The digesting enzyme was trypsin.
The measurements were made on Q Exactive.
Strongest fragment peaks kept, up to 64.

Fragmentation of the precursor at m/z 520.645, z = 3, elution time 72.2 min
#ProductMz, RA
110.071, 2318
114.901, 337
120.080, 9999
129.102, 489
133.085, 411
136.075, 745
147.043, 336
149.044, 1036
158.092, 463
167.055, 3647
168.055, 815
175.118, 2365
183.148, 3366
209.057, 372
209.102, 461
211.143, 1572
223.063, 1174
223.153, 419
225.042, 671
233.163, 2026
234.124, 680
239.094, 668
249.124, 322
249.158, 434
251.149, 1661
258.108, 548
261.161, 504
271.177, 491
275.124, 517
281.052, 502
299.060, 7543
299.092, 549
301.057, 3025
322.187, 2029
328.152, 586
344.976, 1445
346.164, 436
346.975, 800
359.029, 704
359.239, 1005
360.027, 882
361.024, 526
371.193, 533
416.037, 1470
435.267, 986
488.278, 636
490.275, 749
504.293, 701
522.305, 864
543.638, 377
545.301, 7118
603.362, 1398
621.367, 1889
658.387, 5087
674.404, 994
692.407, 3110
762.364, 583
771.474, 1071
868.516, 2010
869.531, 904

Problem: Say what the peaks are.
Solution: 175.118 is y1 +R, 359.239 is y3 +AI, 488.278 is y4 +E, 545.301 is y5 +G, 658.387 is y6 +L, 771.474 is y7 +L, 868.516 is y8 +P, 251.149 is b2 +LH, 322.187 is b3 +A, 435.267 is b4 +L, 522.305 is b5 +S, 621.367 is b6 +V, 692.407 is b7 +A, 158.092 is y1-NH3, 271.177 is y2-NH3, 504.293 is b5-H2O, 603.362 is b6-H2O, 674.404 is b7-H2O, 223.153 is a2, 183.148 is internal PL-CO, 209.102 is internal HA, 211.143 is internal PL, 258.108 is internal GEA, 371.193 is internal LGEA, 110.071 is imm H

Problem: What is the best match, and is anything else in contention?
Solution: LHALSVAPLLGEAIR (prob. 0.99)

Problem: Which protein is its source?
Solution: Ribose-phosphate pyrophosphokinase (prsA, A0A0K2G8Y7), residues 286 to 300.

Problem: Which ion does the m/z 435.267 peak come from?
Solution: m/z 435.267 is assigned as b4, that is, the first 4 residues (LHAL), charge 1+.